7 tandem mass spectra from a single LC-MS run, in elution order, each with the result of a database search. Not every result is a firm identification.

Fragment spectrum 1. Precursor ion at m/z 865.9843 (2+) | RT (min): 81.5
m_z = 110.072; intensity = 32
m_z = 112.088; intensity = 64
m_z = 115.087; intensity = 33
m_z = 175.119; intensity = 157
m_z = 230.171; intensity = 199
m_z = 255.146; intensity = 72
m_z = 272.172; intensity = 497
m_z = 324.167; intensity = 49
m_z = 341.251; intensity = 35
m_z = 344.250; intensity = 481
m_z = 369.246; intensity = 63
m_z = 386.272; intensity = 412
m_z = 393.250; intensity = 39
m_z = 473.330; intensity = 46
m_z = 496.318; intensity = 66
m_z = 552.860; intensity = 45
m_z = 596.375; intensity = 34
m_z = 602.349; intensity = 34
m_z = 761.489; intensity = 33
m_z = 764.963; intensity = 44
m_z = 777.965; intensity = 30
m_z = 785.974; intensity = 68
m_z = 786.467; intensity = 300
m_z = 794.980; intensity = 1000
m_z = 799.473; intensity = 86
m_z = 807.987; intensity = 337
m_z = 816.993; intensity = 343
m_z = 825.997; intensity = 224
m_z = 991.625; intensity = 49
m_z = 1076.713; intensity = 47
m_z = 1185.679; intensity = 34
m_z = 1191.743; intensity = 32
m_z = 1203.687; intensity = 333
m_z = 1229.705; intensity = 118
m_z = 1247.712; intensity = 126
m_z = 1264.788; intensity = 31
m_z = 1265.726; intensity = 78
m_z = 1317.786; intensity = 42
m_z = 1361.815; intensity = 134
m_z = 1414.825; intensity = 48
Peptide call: (+229.16)-RPPVVVNLSTS(+79.97)PR
ID confidence: secure, 98%
Cleavages seen: 6 of 12 | From protein: Apical junction component 1 homolog (Ajm1, A2AJA9) | Residues: 489-501 | Observed mass: 1729.954 Da
Interpreted peaks: {"175.119": "y1 +R", "272.172": "y2 +P", "386.272": "b1 +(+229.16)-R", "991.625": "b7", "496.318": "b7²⁺", "552.860": "b8²⁺ +L", "1191.743": "b9 +S", "596.375": "b9²⁺", "255.146": "y2-NH3", "1247.712": "y12-H3PO4", "761.489": "b5-NH3", "1361.815": "b11-H3PO4", "816.993": "precursor-H3PO4²⁺", "393.250": "internal-PPVV", "112.088": "Imm-R-NH3", "230.171": "whole tag"}

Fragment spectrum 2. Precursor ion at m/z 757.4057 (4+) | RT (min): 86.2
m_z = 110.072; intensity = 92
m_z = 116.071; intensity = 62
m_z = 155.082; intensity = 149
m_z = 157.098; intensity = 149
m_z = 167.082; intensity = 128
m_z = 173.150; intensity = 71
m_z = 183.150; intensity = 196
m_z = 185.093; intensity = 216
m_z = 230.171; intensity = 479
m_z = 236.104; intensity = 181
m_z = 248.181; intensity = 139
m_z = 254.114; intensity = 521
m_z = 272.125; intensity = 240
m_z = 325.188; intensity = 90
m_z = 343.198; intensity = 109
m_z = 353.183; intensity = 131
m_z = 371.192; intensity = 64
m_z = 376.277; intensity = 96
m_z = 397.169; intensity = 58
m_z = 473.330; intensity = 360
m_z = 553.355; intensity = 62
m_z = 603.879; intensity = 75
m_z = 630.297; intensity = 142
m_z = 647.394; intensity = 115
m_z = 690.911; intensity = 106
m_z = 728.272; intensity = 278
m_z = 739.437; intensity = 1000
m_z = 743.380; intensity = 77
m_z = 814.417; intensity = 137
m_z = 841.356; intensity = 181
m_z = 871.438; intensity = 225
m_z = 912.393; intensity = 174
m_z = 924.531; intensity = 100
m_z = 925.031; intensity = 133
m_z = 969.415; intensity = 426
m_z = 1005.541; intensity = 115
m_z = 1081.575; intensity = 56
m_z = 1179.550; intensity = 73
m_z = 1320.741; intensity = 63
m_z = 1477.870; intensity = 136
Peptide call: (+229.16)-S(+79.97)SEDLAGPLPSSVPSSTTSSK(+229.16)PK(+229.16)
ID confidence: probable, 90%
Other possibilities: (+229.16)-SS(+79.97)EDLAGPLPSSVPSSTTSSK(+229.16)PK(+229.16), outside chance, 10%
These differ only in where the modification sits.
Cleavages seen: 13 of 22 | From protein: SH2B adapter protein 1 (Sh2b1, Q91ZM2) | Residues: 126-148 | Observed mass: 3025.594 Da
Interpreted peaks, taking the likeliest candidate: {"376.277": "y1 +K(+229.16)", "473.330": "y2 +P", "553.355": "y6²⁺", "603.879": "y7²⁺ +T", "647.394": "y8²⁺ +S", "690.911": "y9²⁺ +S", "1477.870": "y10 +P", "739.437": "y10²⁺", "924.531": "y14²⁺", "397.169": "b1 +(+229.16)-S(+79.97)", "728.272": "b4 +SED", "841.356": "b5 +L", "912.393": "b6 +A", "969.415": "b7 +G", "1179.550": "b9 +PL", "630.297": "b4-H3PO4", "743.380": "b5-H3PO4", "814.417": "b6-H3PO4", "871.438": "b7-H3PO4", "1081.575": "b9-H3PO4", "155.082": "internal-GP", "157.098": "internal-PS-CO", "167.082": "internal-PS-H2O", "185.093": "internal-PS", "254.114": "internal-PSS-H2O", "272.125": "internal-PSS", "371.192": "internal-PSSV", "230.171": "whole tag", "925.031": "y14²⁺ M+1"}

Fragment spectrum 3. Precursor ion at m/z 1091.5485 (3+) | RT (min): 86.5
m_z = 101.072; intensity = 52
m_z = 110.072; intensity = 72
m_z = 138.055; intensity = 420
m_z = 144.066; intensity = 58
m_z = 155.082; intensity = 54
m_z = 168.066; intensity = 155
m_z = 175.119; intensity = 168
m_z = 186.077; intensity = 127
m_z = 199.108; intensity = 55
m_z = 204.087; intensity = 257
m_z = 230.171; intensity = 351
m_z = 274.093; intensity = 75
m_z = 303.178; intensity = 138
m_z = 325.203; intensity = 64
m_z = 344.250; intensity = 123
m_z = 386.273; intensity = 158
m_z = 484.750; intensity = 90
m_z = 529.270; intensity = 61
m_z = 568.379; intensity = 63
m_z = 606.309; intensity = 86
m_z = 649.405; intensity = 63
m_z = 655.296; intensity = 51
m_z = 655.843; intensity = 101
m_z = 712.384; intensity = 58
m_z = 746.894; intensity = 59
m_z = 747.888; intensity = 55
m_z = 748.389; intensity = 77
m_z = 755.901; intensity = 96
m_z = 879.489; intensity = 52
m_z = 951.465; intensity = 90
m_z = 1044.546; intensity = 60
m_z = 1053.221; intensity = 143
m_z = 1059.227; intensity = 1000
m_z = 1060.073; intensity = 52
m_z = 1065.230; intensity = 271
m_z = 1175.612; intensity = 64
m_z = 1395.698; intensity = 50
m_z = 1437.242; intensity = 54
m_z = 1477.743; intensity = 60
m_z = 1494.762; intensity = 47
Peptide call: (+229.16)-RLS(+79.97)EEAC(+57.02)PGVLSVAPTVTQPPGREEQR
ID confidence: probable, 90%
Cleavages seen: 6 of 26 | From protein: A-kinase anchor protein 1, mitochondrial (Akap1, O08715) | Residues: 53-79 | Observed mass: 3271.624 Da
Interpreted peaks: {"175.119": "y1 +R", "303.178": "y2 +Q", "484.750": "y8²⁺", "1494.762": "y13", "747.888": "y13²⁺", "386.273": "b1 +(+229.16)-R", "655.296": "b9²⁺", "951.465": "y8-NH3", "1477.743": "y13-NH3", "568.379": "b3-H3PO4", "529.270": "b7-H3PO4²⁺", "606.309": "b9-H3PO4²⁺", "655.843": "b10-H3PO4²⁺", "712.384": "b11-H3PO4²⁺", "755.901": "b12-H3PO4²⁺", "101.072": "Imm-Q", "230.171": "whole tag", "748.389": "y13²⁺ M+1"}

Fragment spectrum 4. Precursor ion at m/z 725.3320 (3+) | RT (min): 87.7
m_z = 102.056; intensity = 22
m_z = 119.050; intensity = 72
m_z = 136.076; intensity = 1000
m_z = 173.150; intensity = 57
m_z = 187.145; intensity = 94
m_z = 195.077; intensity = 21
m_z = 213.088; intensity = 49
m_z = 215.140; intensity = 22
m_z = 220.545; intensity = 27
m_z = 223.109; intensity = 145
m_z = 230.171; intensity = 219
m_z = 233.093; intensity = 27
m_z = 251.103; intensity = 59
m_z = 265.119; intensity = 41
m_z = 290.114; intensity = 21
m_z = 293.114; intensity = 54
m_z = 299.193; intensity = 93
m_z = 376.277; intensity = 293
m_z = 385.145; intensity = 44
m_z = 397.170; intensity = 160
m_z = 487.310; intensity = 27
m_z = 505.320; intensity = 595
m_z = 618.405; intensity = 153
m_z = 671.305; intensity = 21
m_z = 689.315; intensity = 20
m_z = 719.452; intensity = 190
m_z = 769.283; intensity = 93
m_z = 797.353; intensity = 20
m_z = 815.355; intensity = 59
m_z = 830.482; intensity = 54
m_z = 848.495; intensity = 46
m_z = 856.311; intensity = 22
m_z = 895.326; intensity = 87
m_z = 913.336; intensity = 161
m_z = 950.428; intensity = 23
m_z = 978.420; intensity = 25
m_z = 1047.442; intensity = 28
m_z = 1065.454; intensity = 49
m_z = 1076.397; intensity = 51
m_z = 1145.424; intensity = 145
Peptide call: (+229.16)-S(+79.97)PC(+57.02)DSGYSYETIEK(+229.16)
ID confidence: secure, 99%
Cleavages seen: 10 of 13 | From protein: Microtubule-associated protein 1B (Map1b, P14873) | Residues: 1911-1924 | Observed mass: 2172.974 Da
Interpreted peaks: {"376.277": "y1 +K(+229.16)", "505.320": "y2 +E", "618.405": "y3 +I", "719.452": "y4 +T", "848.495": "y5 +E", "397.170": "b1 +(+229.16)-S(+79.97)", "769.283": "b4 +PC(+57.02)D", "856.311": "b5 +S", "913.336": "b6 +G", "1076.397": "b7 +Y", "487.310": "y2-H2O", "830.482": "y5-H2O", "671.305": "b4-H3PO4", "815.355": "b6-H3PO4", "895.326": "b6-H2O", "978.420": "b7-H3PO4", "1065.454": "b8-H3PO4", "1145.424": "b8-H2O", "187.145": "internal-TI-CO", "215.140": "internal-TI", "223.109": "internal-YS-CO", "233.093": "internal-YS-H2O", "251.103": "internal-YS", "265.119": "internal-YE-CO", "293.114": "internal-YE", "102.056": "Imm-E", "136.076": "Imm-Y", "230.171": "whole tag"}

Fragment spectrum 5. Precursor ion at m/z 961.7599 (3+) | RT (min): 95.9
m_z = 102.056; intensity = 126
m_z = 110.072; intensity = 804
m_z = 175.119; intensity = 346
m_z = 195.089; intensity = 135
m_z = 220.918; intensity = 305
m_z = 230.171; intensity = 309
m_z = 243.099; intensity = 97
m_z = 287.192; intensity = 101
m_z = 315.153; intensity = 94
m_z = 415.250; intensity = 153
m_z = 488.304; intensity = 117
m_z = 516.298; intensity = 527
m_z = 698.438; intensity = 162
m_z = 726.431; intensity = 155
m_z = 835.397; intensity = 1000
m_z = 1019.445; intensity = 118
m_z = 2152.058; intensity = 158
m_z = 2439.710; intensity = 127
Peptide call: (+229.16)-GQTPLTEGSEDLDGHS(+79.97)DPEESFAR
ID confidence: favoured, 70%
Other possibilities: (+229.16)-GQTPLTEGS(+79.97)EDLDGHSDPEESFAR, outside chance, 10%; (+229.16)-GQTPLT(+79.97)EGSEDLDGHSDPEESFAR, outside chance, 5%
These differ only in where the modification sits.
From protein: Reticulophagy regulator 3 (Retreg3, Q9CQV4) | Residues: 305-328 | Observed mass: 2882.258 Da
Interpreted peaks, taking the likeliest candidate: {"175.119": "y1 +R", "835.397": "y7", "287.192": "b1 +(+229.16)-G", "415.250": "b2 +Q", "516.298": "b3 +T", "726.431": "b5 +PL", "1019.445": "y9-H3PO4", "488.304": "a3", "698.438": "a5", "195.089": "internal-GH", "102.056": "Imm-E", "110.072": "Imm-H", "230.171": "whole tag"}

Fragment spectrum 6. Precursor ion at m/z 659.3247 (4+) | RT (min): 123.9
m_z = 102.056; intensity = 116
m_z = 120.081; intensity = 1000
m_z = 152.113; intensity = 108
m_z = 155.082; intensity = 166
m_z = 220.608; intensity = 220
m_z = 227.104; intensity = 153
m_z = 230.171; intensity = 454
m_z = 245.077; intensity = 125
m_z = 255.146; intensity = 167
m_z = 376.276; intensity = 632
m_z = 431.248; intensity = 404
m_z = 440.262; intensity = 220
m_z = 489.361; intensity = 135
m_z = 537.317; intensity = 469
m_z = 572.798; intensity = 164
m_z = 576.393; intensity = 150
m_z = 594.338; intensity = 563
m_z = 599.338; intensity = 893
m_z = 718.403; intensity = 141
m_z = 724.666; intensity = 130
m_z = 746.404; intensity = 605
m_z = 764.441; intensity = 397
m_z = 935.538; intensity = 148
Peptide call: (+229.16)-NSPAFLS(+79.97)TDLGDEDVGLGPPAPR
ID confidence: uncertain, 60%
Other possibilities: (+229.16)-NSPAFLST(+79.97)DLGDEDVGLGPPAPR, outside chance, 30%
These differ only in where the modification sits.
From protein: SH3 and multiple ankyrin repeat domains protein 2 (Shank2, Q80Z38) | Residues: 723-745 | Observed mass: 2633.270 Da
Interpreted peaks, taking the likeliest candidate: {"440.262": "y4", "537.317": "y5 +P", "594.338": "y6 +G", "764.441": "y8 +GL", "431.248": "b2 +(+229.16)-NS", "599.338": "b4 +PA", "746.404": "b5 +F", "255.146": "y2-NH3", "155.082": "internal-GP", "245.077": "internal-DE", "102.056": "Imm-E", "120.081": "Imm-F", "230.171": "whole tag"}

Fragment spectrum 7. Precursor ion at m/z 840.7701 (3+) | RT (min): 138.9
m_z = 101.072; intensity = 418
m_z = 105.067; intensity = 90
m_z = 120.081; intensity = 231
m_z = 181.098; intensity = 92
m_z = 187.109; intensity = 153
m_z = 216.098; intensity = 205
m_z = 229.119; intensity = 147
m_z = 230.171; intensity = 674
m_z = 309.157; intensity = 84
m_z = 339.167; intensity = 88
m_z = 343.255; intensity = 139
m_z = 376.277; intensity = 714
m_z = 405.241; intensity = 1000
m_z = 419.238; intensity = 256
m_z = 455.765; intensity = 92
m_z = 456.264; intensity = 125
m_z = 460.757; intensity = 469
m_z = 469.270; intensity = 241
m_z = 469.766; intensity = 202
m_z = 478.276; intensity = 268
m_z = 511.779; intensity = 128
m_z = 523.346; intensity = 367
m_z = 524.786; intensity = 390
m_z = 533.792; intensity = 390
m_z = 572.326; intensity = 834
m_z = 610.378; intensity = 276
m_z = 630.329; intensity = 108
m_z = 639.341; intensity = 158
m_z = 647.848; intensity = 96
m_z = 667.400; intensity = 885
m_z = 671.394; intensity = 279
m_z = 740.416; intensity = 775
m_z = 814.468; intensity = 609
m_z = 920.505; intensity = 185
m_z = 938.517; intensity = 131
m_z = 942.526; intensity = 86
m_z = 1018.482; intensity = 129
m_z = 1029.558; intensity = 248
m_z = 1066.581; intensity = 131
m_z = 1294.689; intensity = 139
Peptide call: (+229.16)-LGGDVS(+79.97)PTQIDVSQFGSFK(+229.16)
ID confidence: secure, 99%
Cleavages seen: 10 of 18 | From protein: Microtubule-associated protein 1B (Map1b, P14873) | Residues: 1492-1510 | Observed mass: 2519.288 Da
Interpreted peaks: {"376.277": "y1 +K(+229.16)", "523.346": "y2 +F", "610.378": "y3 +S", "667.400": "y4 +G", "814.468": "y5 +F", "942.526": "y6 +Q", "1029.558": "y7 +S", "343.255": "b1 +(+229.16)-L", "572.326": "b4 +GGD", "671.394": "b5 +V", "740.416": "b6-H3PO4", "938.517": "b8-H3PO4", "1018.482": "b8-H2O", "1066.581": "b9-H3PO4", "1294.689": "b11-H3PO4", "187.109": "internal-VS", "216.098": "internal-SQ", "229.119": "internal-ID", "101.072": "Imm-Q", "120.081": "Imm-F", "230.171": "whole tag"}

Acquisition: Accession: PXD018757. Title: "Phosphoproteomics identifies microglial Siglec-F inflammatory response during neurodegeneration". Organism of origin: Mus musculus. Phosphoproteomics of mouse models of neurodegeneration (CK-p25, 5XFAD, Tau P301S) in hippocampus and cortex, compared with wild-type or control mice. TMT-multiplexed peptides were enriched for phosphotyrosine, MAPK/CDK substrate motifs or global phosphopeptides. Sample details: method: TMT labelled, phosphopeptide enrichment, LC-MS/MS. Peptides were generated by digestion with trypsin. Peptides were fragmented with HCD.